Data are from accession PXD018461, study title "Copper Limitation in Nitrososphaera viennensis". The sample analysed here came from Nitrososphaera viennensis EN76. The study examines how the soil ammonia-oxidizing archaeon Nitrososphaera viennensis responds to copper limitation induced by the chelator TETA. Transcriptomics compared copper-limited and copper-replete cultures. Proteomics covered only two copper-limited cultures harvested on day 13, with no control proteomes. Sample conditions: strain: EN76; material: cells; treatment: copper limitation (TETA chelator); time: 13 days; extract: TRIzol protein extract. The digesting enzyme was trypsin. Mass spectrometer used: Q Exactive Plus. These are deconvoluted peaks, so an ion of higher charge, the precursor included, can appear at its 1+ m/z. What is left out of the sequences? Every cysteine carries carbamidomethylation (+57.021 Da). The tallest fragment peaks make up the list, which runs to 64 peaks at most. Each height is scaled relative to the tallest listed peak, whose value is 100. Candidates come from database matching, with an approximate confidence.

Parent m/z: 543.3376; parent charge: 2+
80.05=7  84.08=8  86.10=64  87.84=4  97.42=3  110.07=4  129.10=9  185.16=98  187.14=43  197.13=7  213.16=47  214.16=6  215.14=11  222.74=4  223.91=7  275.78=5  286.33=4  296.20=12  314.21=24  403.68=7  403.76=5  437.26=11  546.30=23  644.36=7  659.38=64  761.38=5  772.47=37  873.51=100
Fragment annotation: y4 at 546.30, y5 at 659.38, y6 at 772.47, y7 at 873.51, y7^2+ at 437.26, b2 at 213.16, b3 at 314.21, y1-H2O at 129.10, b3-H2O at 296.20, a2 at 185.16, int LT-CO at 187.14, int LT-H2O at 197.13, int LT at 215.14, imm(K-NH3) at 84.08, imm(L/I) at 86.10
Likeliest peptide: VLTILNERK (near certain)
PTMs: none
Theoretical neutral mass: 1084.6604 Da
Share of listed intensity explained: 89%
From protein: Large ribosomal subunit protein uL29 (rpl29p, A0A060HNA6)
Precursor neutral mass: 1084.661 Da
Residues the ladder does not order: V1-L2, N6-K9